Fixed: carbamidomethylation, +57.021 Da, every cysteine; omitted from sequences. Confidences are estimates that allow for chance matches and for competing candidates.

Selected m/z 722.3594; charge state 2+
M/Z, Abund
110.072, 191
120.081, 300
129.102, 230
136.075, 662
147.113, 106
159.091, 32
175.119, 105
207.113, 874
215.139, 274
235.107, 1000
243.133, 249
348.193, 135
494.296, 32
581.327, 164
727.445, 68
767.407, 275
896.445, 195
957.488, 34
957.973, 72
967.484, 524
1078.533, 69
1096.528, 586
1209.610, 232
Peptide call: AYIEAEWSSFLK
How sure: firm
Mass error: -2.7 ppm; Cleavages seen: 8 of 11; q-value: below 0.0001; Source protein: ATP-grasp fold RimK-type domain-containing protein (PP_3706, Q88GL5); Residues: 88-99; Species: Pseudomonas putida; Residues the ladder does not order: A1-Y2, S9-L11
Peaks accounted for:
120.081	imm F
129.102	y1-H2O
136.075	imm Y
147.113	y1
159.091	imm W
207.113	a2
215.139	int. IE-CO
235.107	b2
243.133	int. IE
348.193	b3
494.296	y4
581.327	y5
767.407	y6
896.445	y7
967.484	y8
1096.528	y9
1209.610	y10

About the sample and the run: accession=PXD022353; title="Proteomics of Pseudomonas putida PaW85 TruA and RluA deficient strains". Material from Pseudomonas putida KT2440 was analysed. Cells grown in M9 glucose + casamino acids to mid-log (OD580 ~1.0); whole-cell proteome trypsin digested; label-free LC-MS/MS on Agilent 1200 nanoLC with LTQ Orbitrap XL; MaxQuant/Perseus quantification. Experimental condition: strain: PaW85 (KT2440 isogenic); material: whole cells; genotype: wild type; medium: M9 glucose + casamino acids; time: mid-log phase. The protease used was trypsin. MS instrument: LTQ Orbitrap XL.